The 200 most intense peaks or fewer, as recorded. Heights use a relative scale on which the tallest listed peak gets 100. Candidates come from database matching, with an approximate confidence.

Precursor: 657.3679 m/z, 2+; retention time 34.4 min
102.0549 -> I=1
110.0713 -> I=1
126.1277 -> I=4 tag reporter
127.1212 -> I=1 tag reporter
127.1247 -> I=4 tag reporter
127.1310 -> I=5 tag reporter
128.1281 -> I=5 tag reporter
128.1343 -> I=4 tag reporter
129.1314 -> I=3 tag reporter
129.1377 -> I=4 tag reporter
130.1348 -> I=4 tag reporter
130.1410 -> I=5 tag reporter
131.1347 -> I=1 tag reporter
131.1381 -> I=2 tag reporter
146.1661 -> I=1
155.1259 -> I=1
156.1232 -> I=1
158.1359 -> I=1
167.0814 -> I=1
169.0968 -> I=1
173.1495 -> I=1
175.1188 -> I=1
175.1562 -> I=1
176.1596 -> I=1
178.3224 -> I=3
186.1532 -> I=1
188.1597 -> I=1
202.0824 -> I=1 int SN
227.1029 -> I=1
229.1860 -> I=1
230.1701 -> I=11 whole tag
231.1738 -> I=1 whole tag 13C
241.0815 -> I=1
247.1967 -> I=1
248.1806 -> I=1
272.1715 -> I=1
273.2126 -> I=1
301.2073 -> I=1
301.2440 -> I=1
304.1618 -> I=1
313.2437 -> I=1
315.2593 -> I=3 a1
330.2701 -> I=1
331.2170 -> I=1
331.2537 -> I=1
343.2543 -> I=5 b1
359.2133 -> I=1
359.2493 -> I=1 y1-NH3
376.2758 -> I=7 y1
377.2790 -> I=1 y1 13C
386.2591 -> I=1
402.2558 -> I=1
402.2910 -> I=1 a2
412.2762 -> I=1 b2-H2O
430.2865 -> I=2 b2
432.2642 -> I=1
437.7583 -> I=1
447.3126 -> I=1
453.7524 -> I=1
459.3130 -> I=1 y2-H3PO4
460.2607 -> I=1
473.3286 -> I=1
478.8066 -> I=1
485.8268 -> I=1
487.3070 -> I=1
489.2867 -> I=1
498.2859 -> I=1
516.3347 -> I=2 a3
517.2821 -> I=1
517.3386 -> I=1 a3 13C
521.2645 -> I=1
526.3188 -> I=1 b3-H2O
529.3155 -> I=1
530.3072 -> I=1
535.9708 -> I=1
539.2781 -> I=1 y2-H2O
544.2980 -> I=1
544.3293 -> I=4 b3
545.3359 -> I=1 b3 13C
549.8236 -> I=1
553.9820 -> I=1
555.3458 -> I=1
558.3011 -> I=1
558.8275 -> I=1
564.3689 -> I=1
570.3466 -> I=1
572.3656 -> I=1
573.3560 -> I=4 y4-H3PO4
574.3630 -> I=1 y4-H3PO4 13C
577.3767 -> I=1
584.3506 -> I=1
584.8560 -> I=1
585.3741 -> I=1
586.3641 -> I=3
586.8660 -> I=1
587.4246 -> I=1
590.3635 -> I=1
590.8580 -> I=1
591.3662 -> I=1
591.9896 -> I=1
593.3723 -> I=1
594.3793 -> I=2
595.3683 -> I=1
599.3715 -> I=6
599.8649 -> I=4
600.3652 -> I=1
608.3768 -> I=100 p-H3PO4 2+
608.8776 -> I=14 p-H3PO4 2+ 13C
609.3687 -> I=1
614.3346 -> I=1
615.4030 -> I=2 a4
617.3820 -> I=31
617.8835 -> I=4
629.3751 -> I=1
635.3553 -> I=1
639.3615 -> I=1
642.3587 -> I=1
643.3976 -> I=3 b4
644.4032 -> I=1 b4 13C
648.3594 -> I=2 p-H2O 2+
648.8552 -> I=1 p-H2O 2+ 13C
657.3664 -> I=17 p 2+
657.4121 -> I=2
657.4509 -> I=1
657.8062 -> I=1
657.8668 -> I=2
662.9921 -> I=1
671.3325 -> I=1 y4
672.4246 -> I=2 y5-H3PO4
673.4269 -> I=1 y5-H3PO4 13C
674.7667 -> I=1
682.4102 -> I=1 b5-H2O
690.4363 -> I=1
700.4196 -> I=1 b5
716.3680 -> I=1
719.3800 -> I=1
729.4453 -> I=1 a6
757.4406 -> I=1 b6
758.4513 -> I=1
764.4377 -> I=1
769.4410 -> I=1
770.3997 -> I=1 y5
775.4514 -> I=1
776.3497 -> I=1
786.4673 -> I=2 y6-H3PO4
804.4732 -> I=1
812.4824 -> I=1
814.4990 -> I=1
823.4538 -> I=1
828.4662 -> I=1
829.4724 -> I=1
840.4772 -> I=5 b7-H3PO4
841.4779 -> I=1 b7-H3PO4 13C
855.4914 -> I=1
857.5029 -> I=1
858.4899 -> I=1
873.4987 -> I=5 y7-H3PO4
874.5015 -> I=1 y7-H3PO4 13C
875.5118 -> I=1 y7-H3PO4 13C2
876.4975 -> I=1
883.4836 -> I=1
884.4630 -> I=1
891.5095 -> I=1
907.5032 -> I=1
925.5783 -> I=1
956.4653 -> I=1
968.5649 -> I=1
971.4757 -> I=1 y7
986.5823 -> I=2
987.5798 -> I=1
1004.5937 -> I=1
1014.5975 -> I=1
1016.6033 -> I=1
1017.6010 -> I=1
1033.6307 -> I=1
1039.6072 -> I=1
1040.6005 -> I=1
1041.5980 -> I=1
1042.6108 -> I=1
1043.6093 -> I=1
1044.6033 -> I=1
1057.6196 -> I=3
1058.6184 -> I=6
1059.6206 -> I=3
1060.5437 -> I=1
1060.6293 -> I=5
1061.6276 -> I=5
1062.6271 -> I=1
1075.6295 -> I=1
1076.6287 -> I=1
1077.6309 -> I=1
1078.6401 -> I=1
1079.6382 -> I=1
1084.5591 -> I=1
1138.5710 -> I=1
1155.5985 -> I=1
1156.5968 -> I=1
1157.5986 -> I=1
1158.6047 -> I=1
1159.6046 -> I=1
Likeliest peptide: [TMT6plex]-LSNVGGT[Phospho]K[TMT6plex]
Conf.: 0.99
Mods: a TMT 6/10/11-plex tag on the N-terminus, phosphorylation on T7 and a TMT 6/10/11-plex tag on K8
Theoretical neutral mass: 1312.7158 Da
Backbone bonds with an ion: 7 of 7
Protein: Titin (Ttn, A2ASS6)
Taxon: Mus musculus
Observed mass: 1312.721 Da

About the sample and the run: The sample is from Mus musculus. Recorded for this sample: strain: C57BL/6J; material: quadriceps muscle; extract: TiO2 phosphopeptide enrichment (acetyl-lysine flow-through); sex: male; mixed groups: young, aged, aged + Corylin, pooled reference. The sample was digested using trypsin. Acquired on Orbitrap Fusion Lumos.